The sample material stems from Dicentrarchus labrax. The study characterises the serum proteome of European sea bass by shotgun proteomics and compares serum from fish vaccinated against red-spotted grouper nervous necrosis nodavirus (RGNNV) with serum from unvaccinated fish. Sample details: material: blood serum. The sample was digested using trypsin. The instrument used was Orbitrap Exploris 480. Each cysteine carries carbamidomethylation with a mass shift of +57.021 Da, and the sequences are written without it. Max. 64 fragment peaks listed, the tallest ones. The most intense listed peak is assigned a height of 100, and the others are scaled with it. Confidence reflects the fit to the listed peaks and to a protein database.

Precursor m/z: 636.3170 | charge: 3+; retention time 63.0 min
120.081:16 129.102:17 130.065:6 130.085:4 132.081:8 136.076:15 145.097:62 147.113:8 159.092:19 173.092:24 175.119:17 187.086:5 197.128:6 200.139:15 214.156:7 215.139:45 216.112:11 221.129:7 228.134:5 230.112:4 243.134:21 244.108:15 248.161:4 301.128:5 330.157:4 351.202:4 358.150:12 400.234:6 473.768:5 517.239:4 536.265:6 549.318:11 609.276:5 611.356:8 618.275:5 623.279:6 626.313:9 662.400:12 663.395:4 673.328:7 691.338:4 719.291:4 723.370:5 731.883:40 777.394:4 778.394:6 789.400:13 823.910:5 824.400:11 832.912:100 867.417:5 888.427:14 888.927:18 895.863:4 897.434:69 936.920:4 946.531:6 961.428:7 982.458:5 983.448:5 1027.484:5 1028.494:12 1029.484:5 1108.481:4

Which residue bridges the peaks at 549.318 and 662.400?
The residue mass of leucine or isoleucine (L/I) is 113.084, which matches the gap of 113.082.

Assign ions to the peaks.
y1 +R 175.119; y4 +NLF 549.318; y5 +I 662.400; y6 2+ +H 400.234; y7 +F 946.531; y7 2+ 473.768; y12 2+ 731.883; y13 2+ +D 789.400; y14 2+ +S 832.912; y15 2+ +E 897.434; b2 +IE 243.134; b9 961.428; b10 +F 1108.481; b11 2+ +H 623.279; y12-NH3 2+ 723.370; y14-H2O 2+ 823.910; y14-NH3 2+ 824.400; y15-H2O 2+ 888.427; y15-NH3 2+ 888.927; a2 215.139; int(IN-CO) 200.139; int(IN) 228.134; F immonium 120.081

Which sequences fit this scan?
IESDGTSRDFHINLFR
Estimated probability: 0.99
Other possibilities: none found

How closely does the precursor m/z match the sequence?
The theoretical value, m/z 636.3184, yields a relative error of -2.2 ppm.